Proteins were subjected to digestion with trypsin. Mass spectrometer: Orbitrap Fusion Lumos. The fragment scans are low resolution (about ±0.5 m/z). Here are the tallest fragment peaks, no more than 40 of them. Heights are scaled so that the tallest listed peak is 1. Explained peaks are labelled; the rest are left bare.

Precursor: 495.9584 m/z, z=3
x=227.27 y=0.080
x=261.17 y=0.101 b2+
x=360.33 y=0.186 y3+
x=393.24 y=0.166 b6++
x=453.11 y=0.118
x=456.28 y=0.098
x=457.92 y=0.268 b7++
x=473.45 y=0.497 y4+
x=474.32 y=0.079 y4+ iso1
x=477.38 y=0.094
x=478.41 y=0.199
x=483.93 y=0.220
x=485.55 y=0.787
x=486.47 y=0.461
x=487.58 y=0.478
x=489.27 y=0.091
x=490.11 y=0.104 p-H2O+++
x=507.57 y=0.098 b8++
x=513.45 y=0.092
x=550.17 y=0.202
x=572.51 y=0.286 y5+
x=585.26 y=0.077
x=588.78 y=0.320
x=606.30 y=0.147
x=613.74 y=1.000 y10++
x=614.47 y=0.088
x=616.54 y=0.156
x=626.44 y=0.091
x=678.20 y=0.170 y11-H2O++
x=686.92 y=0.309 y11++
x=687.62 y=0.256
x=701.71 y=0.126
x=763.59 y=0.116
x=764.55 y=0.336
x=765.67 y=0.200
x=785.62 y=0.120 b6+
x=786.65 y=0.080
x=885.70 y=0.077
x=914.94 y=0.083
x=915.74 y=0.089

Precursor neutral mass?
1484.853 Da, which is the difference m/z − 1.00728 multiplied by 3.

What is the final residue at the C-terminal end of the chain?
Arginine, R.

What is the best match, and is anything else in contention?
IFKPWLEVLNAR
Match probability: 0.99

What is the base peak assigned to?
m/z 613.74 is due to y10++, that is, the last 10 residues (KPWLEVLNAR), charge 2+.